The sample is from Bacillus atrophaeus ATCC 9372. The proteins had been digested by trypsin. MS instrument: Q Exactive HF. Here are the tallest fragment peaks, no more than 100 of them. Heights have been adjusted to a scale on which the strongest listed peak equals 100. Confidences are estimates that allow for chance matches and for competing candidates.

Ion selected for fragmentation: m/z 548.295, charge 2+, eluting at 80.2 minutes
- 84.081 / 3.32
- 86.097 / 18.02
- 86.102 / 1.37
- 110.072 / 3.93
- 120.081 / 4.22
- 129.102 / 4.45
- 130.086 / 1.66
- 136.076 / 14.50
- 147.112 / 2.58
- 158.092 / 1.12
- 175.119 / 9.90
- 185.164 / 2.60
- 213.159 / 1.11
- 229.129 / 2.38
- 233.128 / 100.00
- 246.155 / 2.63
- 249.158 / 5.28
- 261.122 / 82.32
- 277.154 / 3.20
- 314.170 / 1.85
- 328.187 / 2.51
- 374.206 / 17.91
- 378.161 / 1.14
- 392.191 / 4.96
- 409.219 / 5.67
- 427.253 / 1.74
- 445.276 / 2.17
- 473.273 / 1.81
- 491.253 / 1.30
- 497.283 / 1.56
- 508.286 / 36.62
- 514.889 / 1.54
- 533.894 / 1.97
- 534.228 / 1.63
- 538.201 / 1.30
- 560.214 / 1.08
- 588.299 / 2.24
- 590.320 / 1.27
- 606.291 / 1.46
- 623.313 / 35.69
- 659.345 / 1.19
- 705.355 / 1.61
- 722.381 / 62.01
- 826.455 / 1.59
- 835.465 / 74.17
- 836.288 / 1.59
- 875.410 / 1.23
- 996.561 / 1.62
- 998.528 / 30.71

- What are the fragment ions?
  175.12 [y1 +R], 246.16 [y2 +A], 409.22 [y3 +Y], 508.29 [y4 +V], 623.31 [y5 +D], 722.38 [y6 +V], 835.47 [y7 +I], 998.53 [y8 +Y], 261.12 [b2 +PY], 374.21 [b3 +I], 473.27 [b4 +V], 588.30 [b5 +D], 158.09 [y1-17], 229.13 [y2-17], 392.19 [y3-17], 606.29 [y5-17], 705.36 [y6-17], 233.13 [a2], 445.28 [a4], 185.16 [int(IV-28)], 213.16 [int(IV)], 249.16 [int(YI-28)], 277.15 [int(YI)], 314.17 [int(VDV)], 328.19 [int(IVD)], 427.25 [int(IVDV)], 86.10 [imm(L/I)], 136.08 [imm(Y)]

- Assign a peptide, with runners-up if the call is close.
  PYIVDVYAR, probability 99%

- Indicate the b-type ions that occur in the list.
  b2, b3, b4 and b5.